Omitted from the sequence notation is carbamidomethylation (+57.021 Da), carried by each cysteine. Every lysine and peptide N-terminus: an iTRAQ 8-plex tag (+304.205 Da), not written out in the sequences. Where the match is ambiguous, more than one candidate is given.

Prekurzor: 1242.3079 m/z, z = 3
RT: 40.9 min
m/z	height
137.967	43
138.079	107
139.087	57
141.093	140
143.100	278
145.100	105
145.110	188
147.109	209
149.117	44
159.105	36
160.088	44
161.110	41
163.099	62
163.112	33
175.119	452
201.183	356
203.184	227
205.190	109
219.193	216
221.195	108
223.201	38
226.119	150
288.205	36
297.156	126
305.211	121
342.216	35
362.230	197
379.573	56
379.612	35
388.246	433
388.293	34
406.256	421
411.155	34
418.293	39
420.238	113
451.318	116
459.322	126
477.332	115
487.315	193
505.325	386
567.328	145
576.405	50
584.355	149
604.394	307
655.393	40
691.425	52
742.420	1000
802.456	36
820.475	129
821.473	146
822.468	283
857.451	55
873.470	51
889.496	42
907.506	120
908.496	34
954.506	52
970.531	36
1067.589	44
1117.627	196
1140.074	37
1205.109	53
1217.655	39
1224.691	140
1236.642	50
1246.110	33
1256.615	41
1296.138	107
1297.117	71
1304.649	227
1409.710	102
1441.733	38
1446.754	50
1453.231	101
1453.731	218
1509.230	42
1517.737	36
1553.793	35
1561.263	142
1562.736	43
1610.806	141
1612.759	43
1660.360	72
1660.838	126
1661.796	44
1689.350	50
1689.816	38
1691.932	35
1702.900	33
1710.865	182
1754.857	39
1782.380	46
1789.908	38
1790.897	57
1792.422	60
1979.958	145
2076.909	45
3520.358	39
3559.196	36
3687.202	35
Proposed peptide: TVVSESPIPPYRDGAEFEETVFLDSAPQAIR
Reliability: secure, 99%
Calculated monoisotopic mass: 3723.8939 Da
Precursor mass error: +2.1 ppm
Intensity explained: 53%
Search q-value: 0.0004
Neutral mass: 3723.902 Da
Residues the ladder does not order: P7-I8, P9-D13, G14-E18, E19-V21, P27-A29
Marked peaks:
175.12  y1+
226.12  internal PQ
288.21  y2+
297.16  internal APQ
305.21  cleaved tag
342.22  y3-NH3+
406.26  b1+
477.33  a2+
487.32  b2-H2O+
505.33  b2+
567.33  y5-NH3+
576.41  a3+
584.36  y5+
604.39  b3+
655.39  y6+
691.43  b4+
742.42  y7+
802.46  b5-H2O+
820.48  b5+
857.45  y8+
873.47  b13++
889.50  b6-H2O+
907.51  b6+
970.53  y9+
1117.63  b8+
1140.07  b18++
1236.64  precursor-NH3+++
1246.11  b20-H2O++
1296.14  b21-NH3++
1304.65  b21++
1409.71  y25++
1446.75  y13+
1453.23  y26++
1453.73  y26++ isotope
1509.23  y27-NH3++
1517.74  y27++
1561.26  y28++
1610.81  y29++
1660.36  y30++
1710.87  b29-NH3++
1979.96  y18+

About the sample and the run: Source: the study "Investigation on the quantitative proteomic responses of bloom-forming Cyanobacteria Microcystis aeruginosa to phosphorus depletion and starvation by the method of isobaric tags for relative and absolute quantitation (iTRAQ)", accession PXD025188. The sample was sourced from Microcystis aeruginosa. Recorded for this sample: strain: FACHB-905; material: cells; medium: BG-11 with varied phosphorus; time: 7 days; mixed conditions: phosphorus 5.4 mg/L (2 replicates), 0.054 mg/L (3 replicates), 0 mg/L (3 replicates); fraction: SCX fraction 5. Protease: trypsin. Acquired on Q Exactive HF with HCD.